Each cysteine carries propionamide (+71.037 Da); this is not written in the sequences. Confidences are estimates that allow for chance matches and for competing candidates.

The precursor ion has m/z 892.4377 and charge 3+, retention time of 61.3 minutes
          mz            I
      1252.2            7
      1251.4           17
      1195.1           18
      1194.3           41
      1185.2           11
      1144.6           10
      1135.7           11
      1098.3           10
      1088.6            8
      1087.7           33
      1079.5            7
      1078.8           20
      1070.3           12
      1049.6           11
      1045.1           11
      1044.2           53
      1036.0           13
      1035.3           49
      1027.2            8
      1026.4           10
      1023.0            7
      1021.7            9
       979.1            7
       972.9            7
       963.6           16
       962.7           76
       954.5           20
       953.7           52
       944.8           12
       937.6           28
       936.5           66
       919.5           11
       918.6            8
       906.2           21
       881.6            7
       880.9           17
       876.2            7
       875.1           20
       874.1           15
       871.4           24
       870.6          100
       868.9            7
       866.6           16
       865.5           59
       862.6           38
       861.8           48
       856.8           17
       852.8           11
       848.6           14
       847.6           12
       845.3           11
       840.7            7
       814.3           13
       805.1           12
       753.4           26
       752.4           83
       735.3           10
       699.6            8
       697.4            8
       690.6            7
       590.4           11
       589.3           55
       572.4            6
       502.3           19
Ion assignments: 502.3 y4 | 589.3 y5 | 752.4 y6 | 865.5 y7 | 936.5 y8 | 1049.6 y9 | 868.9 y24^3 | 697.4 b6 | 699.6 b14^2 | 870.6 b17^2 | 906.2 b18^2 | 962.7 b19^2 | 1044.2 b20^2 | 1087.7 b21^2 | 1144.6 b22^2 | 1194.3 b23^2 | 1251.4 b24^2 | 572.4 y5-NH3 | 918.6 y8-H2O | 919.5 y8-NH3 | 805.1 b16-H2O^2 | 1035.3 b20-H2O^2 | 1078.8 b21-H2O^2 | 1135.7 b22-H2O^2 | 1185.2 b23-H2O^2 | 590.4 y5 iso1 | 753.4 y6 iso1 | 866.6 y7 iso1 | 937.6 y8 iso1
Interpretation: AFVHLEAGTGDGLEDNLALYSNVNR
Confidence: confident, 99%
Close rivals: nothing close
PTMs: none; Cleavages seen: 12 of 24; Precursor neutral mass: 2674.291 Da; Order not fixed by the main ion series: F2-E6, A7-E14, D15-N16

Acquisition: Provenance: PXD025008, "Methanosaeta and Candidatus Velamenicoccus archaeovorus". Experimental condition: run type: fraction series; organism: Methanosaeta and Candidatus Velamenicoccus archaeovorus (enrichment culture); material: cells; medium: methanogenic medium with limonene as carbon source; extract: 10 000 S pellet (10kS cells); fraction: gel slice 02. Digestion was done with trypsin. Instrument used: LTQ Orbitrap Velos. Fragmentation used: CID. The fragment scans are low resolution (about ±0.5 m/z).